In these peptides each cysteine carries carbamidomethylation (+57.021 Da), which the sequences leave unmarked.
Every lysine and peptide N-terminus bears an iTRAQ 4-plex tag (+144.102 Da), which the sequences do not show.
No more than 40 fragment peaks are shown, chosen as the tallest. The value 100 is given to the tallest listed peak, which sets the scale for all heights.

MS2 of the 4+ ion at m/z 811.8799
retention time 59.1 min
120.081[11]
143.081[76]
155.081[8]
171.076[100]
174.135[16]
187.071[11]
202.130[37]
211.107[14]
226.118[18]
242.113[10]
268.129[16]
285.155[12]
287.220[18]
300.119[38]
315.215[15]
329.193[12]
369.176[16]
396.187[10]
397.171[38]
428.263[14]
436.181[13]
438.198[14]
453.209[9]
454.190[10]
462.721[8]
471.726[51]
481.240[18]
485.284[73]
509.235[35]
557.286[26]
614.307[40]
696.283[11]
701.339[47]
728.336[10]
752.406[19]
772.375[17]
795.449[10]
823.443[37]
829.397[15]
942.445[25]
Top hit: GLP(ox)GPP(ox)GAP(ox)GPQGFQGP(ox)PGEP(ox)GEP(ox)GASGPMGPR (15%); else GLP(ox)GP(ox)PGAP(ox)GPQGFQGPP(ox)GEP(ox)GEP(ox)GASGPMGPR (15%)
Localization is not certain.
What each peak is, taking the likeliest candidate:
- y3, 329.193
- y5, 557.286
- y6, 614.307
- y7, 701.339
- y8, 772.375
- y9, 829.397
- y10, 942.445
- y10²⁺, 471.726
- b1, 202.130
- b2, 315.215
- b3, 428.263
- b4, 485.284
- b7, 752.406
- b8, 823.443
- y10-H2O²⁺, 462.721
- a1, 174.135
- a2, 287.220
- a8, 795.449
- internal P(ox)G-CO, 143.081
- internal GP, 155.081
- internal P(ox)G, 171.076
- internal GE, 187.071
- internal PP(ox), 211.107
- internal PQ, 226.118
- internal P(ox)GA, 242.113
- internal P(ox)GP, 268.129
- internal GEP(ox), 300.119
- internal P(ox)GPQ, 396.187
- internal P(ox)PGE, 397.171
- internal P(ox)GPP(ox)G, 438.198
- internal P(ox)GPQG, 453.209
- internal PGEP(ox)G, 454.190
- internal P(ox)GPP(ox)GA, 509.235
- immonium F, 120.081

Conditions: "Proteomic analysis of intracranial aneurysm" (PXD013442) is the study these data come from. Source organism: Homo sapiens. Recorded for this sample: material: brain vessel tissue; groups in itraq mix: control and three intracranial aneurysm subgroups (pooled). Proteins were cut into peptides with trypsin. The spectra come from LTQ Orbitrap, and fragmentation was by HCD.